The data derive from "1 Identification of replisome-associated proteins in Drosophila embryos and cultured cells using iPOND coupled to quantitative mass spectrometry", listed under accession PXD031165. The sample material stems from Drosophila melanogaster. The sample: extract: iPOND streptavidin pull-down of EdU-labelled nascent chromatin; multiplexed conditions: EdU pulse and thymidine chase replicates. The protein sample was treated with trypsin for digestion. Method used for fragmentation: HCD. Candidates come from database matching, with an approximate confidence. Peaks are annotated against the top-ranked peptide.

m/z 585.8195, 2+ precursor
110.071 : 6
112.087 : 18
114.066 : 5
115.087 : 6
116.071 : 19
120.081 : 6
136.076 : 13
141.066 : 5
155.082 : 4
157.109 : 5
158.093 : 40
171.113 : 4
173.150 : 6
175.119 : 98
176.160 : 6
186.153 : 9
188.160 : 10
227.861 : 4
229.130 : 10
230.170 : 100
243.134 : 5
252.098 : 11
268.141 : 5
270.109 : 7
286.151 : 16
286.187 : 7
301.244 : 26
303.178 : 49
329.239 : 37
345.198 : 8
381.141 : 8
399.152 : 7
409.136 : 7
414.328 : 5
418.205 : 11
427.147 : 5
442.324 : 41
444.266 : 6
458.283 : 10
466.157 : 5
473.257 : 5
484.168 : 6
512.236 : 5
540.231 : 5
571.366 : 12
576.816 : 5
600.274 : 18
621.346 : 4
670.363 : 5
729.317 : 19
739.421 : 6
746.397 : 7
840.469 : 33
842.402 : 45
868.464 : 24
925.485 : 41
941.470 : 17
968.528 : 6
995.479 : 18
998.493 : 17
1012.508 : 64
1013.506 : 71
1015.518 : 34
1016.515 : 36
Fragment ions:
y1	175.119
y3	303.178
y6	600.274
y7	729.317
y8	842.402
b1	329.239
b2	442.324
b3	571.366
b5	739.421
b6	868.464
b7	925.485
y1-H2O	157.109
y1-NH3	158.093
y2-NH3	229.130
y3-NH3	286.151
a1	301.244
a2	414.328
a6	840.469
p-H2O++	576.816
IE internal	243.134
EN[-17.0265]AE internal	427.147
immonium R-NH3	112.087
cleaved tag	230.170
ID: [+229.1629]-VIEN[-17.0265]AEGAR
Posterior probability: 75%
Next best: none of these, probability 25%